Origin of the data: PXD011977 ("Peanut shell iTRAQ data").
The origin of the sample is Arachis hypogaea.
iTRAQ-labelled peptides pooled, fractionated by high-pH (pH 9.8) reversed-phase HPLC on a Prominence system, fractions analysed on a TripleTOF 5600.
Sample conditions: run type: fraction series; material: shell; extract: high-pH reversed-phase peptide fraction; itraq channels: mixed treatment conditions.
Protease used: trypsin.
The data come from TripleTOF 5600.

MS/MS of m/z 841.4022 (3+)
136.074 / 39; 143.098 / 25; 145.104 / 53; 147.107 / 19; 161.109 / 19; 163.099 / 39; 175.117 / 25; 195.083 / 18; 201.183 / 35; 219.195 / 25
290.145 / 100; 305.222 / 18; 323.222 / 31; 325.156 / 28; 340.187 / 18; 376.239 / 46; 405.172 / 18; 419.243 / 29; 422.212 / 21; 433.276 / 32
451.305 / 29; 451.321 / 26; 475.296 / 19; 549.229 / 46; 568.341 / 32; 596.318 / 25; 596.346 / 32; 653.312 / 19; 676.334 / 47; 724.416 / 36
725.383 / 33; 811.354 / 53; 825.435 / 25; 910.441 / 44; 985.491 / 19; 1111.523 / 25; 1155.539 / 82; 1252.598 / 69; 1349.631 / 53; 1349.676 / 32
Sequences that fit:
#1 (+304.21)-AGYQTC(+57.02)STPPGSTVYVSGN(+0.98)DR, probability 0.98
Chemical formula: C99[13C]7H164N29[15N]O39S | Monoisotopic mass: 2521.1698 Da | Matched intensity: 48% | Bonds covered: 13 of 20 | Protein match: Basic blue protein (Ahy_B02g059689, A0A445AH51) | Location: 75-95 | Taxon: Arachis hypogaea | Precursor neutral mass: 2521.185 Da | Residues the ladder does not order: A1-G2, Q4-T5, S7-T8, G11-T13, Y15-V16, S17-G18
Fragment matches: y_2 290.145 | y_11 1155.539 | y_12 1252.598 | y_7 811.354 | y_13 1349.631 | y_5 549.229 | y_8 910.441 | immonium Y 136.074 | a_3 568.341 | b_2 433.276 | b_3 596.346 | b_5 825.435 | y_1 175.117 | b_6 985.491 | y_3 405.172